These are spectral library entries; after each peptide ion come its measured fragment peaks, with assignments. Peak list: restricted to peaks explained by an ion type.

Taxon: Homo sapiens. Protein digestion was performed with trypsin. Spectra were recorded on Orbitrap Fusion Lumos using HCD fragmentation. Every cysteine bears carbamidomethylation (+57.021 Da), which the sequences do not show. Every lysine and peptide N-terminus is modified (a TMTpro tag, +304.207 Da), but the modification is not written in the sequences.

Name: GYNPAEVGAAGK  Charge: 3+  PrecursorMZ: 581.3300
<peaks>
136.076: 22 <imm(Y)>
141.102: 20 <PA-CO internal>
169.097: 21 <PA internal>
298.139: 134 <PAE internal>
305.214: 20 <whole tag>
362.236: 32 <b1>
451.320: 81 <y1>
508.341: 413 <y2>
525.299: 73 <b2>
579.378: 216 <y3>
611.347: 21 <a3>
639.342: 999 <b3>
650.415: 81 <y4>
707.437: 217 <y5>
806.505: 40 <y6>
807.432: 110 <b5>
908.479: 21 <a6>
935.547: 23 <y7>
936.474: 204 <b6>
</peaks>
Chance of being right: 99%

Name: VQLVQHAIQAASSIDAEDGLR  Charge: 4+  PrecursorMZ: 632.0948
<peaks>
345.224: 524 <y3>
460.251: 222 <y4>
505.309: 382 <b6++>
540.828: 837 <b7++>
589.293: 203 <y5>
597.370: 466 <b8++>
597.871: 565 <b8++ 13C>
660.331: 469 <y6>
661.399: 459 <b9++>
661.901: 733 <b9++ 13C>
696.918: 383 <b10++>
775.357: 999 <y7>
872.550: 265 <b5>
</peaks>
Chance of being right: 99%

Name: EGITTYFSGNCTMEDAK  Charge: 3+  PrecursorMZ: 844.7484
<peaks>
120.081: 354 <imm(F)>
136.075: 656 <imm(Y)>
305.213: 109 <whole tag>
406.171: 85 <FSGN internal>
434.256: 182 <b1>
451.320: 914 <y1>
491.278: 218 <b2>
522.356: 999 <y2>
576.366: 169 <a3>
604.362: 615 <b3>
637.383: 951 <y3>
687.399: 155 <b4-H2O>
705.410: 496 <b4>
748.414: 244 <y4-H2O>
766.426: 898 <y4>
788.447: 633 <b5-H2O>
806.457: 882 <b5>
897.467: 585 <y5>
941.525: 246 <a6>
951.511: 399 <b6-H2O>
969.520: 945 <b6>
998.514: 491 <y6>
1088.594: 133 <a7>
1116.589: 571 <b7>
1158.544: 115 <y7>
1185.608: 92 <b8-H2O>
1203.621: 286 <b8>
1260.641: 110 <b9>
1374.686: 118 <b10>
</peaks>
Chance of being right: 99%

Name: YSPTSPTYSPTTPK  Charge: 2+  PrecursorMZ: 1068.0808
<peaks>
305.214: 78 <whole tag>
440.282: 119 <a1>
449.202: 39 <SPTY internal>
451.319: 78 <y1>
468.278: 373 <b1>
527.314: 58 <a2>
548.372: 999 <y2>
555.310: 420 <b2>
649.420: 151 <y3>
750.467: 38 <y4>
753.410: 167 <b4>
812.447: 80 <a5>
822.431: 84 <b5-H2O>
840.442: 343 <b5>
847.520: 511 <y5>
934.552: 222 <y6>
1038.542: 123 <b7>
1059.073: 56 <precursor-H2O++>
1097.615: 67 <y7>
1173.610: 63 <a8>
1183.594: 47 <b8-H2O>
1201.606: 160 <b8>
1260.645: 53 <a9>
1270.626: 71 <b9-H2O>
1288.638: 258 <b9>
1295.716: 229 <y9>
1382.745: 43 <y10>
1580.849: 72 <y12>
1587.785: 66 <b12>
1667.881: 49 <y13>
</peaks>
Chance of being right: 99%

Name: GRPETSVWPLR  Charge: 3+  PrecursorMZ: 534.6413
<peaks>
158.092: 105 <y1-NH3>
159.092: 495 <imm(W)>
175.119: 999 <y1>
259.672: 202 <b2++>
368.229: 440 <y3-NH3>
372.720: 102 <b4++>
385.256: 337 <y3>
466.760: 115 <b6++>
501.311: 269 <b2-NH3>
516.294: 517 <b7++>
554.308: 83 <y4-NH3>
571.335: 339 <y4>
609.334: 713 <b8++>
657.860: 173 <b9++>
670.403: 169 <y5>
714.398: 141 <b10++>
757.435: 320 <y6>
858.483: 391 <y7>
1003.585: 78 <a7>
1031.580: 165 <b7>
1084.577: 890 <y9>
1217.658: 106 <b8>
</peaks>
Chance of being right: 99%